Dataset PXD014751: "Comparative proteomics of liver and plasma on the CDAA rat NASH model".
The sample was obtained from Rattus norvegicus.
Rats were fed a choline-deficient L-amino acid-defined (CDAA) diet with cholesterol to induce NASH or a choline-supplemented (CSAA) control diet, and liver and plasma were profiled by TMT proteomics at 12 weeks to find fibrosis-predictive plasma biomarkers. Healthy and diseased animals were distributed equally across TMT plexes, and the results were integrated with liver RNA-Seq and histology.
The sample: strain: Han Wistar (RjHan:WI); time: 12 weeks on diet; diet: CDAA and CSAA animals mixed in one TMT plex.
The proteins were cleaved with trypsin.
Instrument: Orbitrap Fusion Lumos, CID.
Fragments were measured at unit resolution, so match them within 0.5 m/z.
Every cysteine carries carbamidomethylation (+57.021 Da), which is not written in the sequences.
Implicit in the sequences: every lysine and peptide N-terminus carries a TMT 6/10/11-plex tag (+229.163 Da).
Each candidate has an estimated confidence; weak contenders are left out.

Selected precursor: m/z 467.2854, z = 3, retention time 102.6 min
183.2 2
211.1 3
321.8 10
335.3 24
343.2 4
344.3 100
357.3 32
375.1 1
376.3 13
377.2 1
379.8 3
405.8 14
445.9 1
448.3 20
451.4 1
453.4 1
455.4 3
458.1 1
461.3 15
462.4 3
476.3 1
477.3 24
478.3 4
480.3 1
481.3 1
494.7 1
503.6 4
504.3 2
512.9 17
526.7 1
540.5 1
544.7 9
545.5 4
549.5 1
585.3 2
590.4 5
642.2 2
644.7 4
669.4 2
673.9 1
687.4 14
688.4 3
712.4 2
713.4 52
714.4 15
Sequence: HAFGAPLTK
Assignment confidence: 99%
Alternatives: nothing close
PTMs: only the fixed ones | Theoretical neutral mass: 1398.8389 Da | Protein match: Short-chain specific acyl-CoA dehydrogenase, mitochondrial (Acads, P15651) | Precursor neutral mass: 1398.834 Da | Order not shown by the fragments: H1-G4
Fragment ions: 321.8 b4(2+), 335.3 y4-18(2+), 344.3 y4(2+), 357.3 b5(2+), 376.3 y1, 377.2 y1 isotope, 379.8 y5(2+), 405.8 b6(2+), 461.3 prec-18(3+), 477.3 y2, 478.3 y2 isotope, 512.9 b8(2+), 590.4 y3, 687.4 y4, 688.4 y4 isotope, 713.4 b5, 714.4 b5 isotope